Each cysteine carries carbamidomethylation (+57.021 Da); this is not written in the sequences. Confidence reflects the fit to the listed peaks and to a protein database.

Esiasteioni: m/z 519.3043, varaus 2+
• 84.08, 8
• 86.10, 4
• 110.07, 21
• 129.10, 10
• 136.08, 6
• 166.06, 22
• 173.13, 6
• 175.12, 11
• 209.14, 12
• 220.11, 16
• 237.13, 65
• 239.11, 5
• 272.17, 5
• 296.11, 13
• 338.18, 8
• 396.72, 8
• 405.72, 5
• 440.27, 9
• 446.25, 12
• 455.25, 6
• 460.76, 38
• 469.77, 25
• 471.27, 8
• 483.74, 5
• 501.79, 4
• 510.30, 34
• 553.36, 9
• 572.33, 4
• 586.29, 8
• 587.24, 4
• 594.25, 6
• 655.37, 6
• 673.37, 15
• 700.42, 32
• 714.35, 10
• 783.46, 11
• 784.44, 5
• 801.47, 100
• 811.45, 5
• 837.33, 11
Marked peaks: 440.27 (y3 +HRK), 553.36 (y4 +I), 700.42 (y5 +F), 801.47 (y6 +T), 469.77 (y7++ +H), 237.13 (b2 +VH), 338.18 (b3 +T), 446.25 (b7++), 129.10 (y1-H2O), 783.46 (y6-H2O), 784.44 (y6-NH3), 460.76 (y7-H2O++), 209.14 (a2), 510.30 (precursor-H2O++), 239.11 (internal-HT), 84.08 (imm K-NH3), 86.10 (imm L/I), 110.07 (imm H)
Top hit: VHTFIHRK
Est. probability: 99%
Mods: none; Monoisotopic mass: 1036.5930 Da; Mass error: +1.0 ppm; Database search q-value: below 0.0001; Neutral mass: 1036.594 Da

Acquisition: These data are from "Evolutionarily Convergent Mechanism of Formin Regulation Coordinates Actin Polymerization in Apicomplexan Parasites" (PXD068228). Material from Toxoplasma gondii ME49 was analysed. Conditions of this sample: strain: ME49; extract: in-gel tryptic digest. Proteolysis: trypsin. Source instrument: Orbitrap Eclipse.